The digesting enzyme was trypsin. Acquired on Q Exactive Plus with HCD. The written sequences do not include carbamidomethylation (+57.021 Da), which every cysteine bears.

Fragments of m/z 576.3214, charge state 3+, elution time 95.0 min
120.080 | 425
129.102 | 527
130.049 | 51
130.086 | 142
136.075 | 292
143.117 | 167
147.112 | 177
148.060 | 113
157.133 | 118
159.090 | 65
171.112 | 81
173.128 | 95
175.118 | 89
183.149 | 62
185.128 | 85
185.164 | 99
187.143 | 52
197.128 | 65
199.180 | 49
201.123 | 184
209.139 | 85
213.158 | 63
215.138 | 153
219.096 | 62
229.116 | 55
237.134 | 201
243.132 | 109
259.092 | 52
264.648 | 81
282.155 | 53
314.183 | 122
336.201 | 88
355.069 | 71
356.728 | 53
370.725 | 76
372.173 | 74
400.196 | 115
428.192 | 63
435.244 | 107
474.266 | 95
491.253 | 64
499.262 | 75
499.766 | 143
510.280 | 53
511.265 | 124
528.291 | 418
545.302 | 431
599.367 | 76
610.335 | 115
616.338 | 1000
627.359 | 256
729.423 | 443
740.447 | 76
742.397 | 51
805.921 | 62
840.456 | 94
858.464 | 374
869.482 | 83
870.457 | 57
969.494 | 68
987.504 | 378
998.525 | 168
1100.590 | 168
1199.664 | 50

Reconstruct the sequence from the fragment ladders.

A neutral mass of 1725.942 Da follows from the precursor at m/z 576.3214 with charge 3+.

y series, C-terminal end first, starting from the mass of water plus a proton (19.018):
y1 148.060: +129.042 = E
y2 219.096: +71.036 = A
y4 474.266: +255.170 = possibly R + V (order not shown)
y5 545.302: +71.036 = A
y6 616.338: +71.036 = A
y7 729.423: +113.085 = L/I
y8 858.464: +129.041 = E
y9 987.504: +129.040 = E
y10 1100.590: +113.086 = L/I
y11 1199.664: +99.074 = V
From: last y ion; to: whole peptide (MH+); difference: 527.29 = residues not identified by this step

From a start of one proton (1.007), the b ions read from the N-terminal end:
b(n) 528.291: +527.284 = residues not identified by this step
b(n) 627.359: +99.068 = V
b(n) 740.447: +113.088 = L/I
b(n) 869.482: +129.035 = E
b(n) 998.525: +129.043 = E

Combined: [527.284]VLEELAA[255.170]AE. These steps give only the mass of each gap. Read L as L or I.

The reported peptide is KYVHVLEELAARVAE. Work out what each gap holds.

KYVH weighs 527.286, for the gap of 527.284.
RV weighs 255.170, for the gap of 255.170.
Peptide mass: 1725.941 Da (calculated).

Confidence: 99%
Explained peaks: y1-H2O (130.049) | immonium Y (136.075) | internal-VA-CO (143.117) | y1 (148.060) | internal-LA-CO (157.133) | internal-VA (171.112) | internal-LA (185.128) | internal-VL-CO (185.164) | internal-VH-CO (209.139) | internal-VL (213.158) | internal-LE-CO (215.138) | y2 (219.096) | internal-VH (237.134) | internal-LE (243.132) | internal-EE (259.092) | b4²⁺ (264.648) | b5²⁺ (314.183) | internal-VHV (336.201) | b6²⁺ (370.725) | internal-LEE (372.173) | internal-YVH (400.196) | b7²⁺ (435.244) | y4 (474.266) | b8-NH3²⁺ (491.253) | internal-YVHV (499.262) | b8²⁺ (499.766) | b4-H2O (510.280) | b4-NH3 (511.265) | b4 (528.291) | y5 (545.302) | a5 (599.367) | b5-NH3 (610.335) | y6 (616.338) | b5 (627.359) | y7 (729.423) | b6 (740.447) | y8-H2O (840.456) | y8 (858.464) | b7 (869.482) | y9-H2O (969.494) | y9 (987.504) | b8 (998.525) | y10 (1100.590) | y11 (1199.664)